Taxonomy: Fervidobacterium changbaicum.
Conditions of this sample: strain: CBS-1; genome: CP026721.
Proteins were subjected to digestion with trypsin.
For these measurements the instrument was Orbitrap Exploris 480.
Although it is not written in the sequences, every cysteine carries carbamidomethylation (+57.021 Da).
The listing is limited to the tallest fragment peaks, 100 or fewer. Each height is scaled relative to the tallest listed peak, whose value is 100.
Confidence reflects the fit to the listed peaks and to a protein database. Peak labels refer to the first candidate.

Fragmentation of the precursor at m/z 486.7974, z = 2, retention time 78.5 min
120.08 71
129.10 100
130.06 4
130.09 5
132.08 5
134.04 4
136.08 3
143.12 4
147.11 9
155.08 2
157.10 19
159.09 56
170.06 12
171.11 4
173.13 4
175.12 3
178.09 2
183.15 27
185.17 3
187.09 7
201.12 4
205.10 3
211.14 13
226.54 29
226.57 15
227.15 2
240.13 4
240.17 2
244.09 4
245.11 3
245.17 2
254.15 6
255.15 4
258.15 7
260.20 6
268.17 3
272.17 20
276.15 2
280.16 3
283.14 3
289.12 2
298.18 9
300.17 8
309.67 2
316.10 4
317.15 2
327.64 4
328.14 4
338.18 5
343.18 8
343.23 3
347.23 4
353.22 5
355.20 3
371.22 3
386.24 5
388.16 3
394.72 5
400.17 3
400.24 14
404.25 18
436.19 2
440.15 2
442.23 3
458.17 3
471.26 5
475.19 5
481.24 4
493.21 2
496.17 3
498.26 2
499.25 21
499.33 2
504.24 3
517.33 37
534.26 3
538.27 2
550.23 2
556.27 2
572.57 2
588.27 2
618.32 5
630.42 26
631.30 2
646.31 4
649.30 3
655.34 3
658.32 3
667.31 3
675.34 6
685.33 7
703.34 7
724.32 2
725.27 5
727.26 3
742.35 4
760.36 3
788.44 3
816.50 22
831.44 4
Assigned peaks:
  147.11 y1 +K
  260.20 y2 +I
  347.23 y3 +S
  404.25 y4 +G
  517.33 y5 +I
  630.42 y6 +I
  816.50 y7 +W
  157.10 b2 +GV
  343.18 b3 +W
  130.09 y1-NH3
  386.24 y4-H2O
  499.33 y5-H2O
  400.24 y7-NH3++
  129.10 a2
  143.12 IG-CO internal
  171.11 IG internal
  173.13 SI-CO internal
  201.12 SI internal
  240.13 IGS-H2O internal
  258.15 IGS internal
  272.17 WI-CO internal
  300.17 WI internal
  159.09 immonium W
Assignment: GVWIIGSIK (99%)
Modified residues: none
Formula: C47H77N11O11
Calculated monoisotopic mass: 971.5804 Da
Precursor mass error: -0.2 ppm
Intensity explained: 47%
Backbone bonds with an ion: 7 of 8
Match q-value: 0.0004
Source protein: Sugar ABC transporter substrate-binding protein (CBS1_03595, A0ABX5QR18)
Taxon: Fervidobacterium changbaicum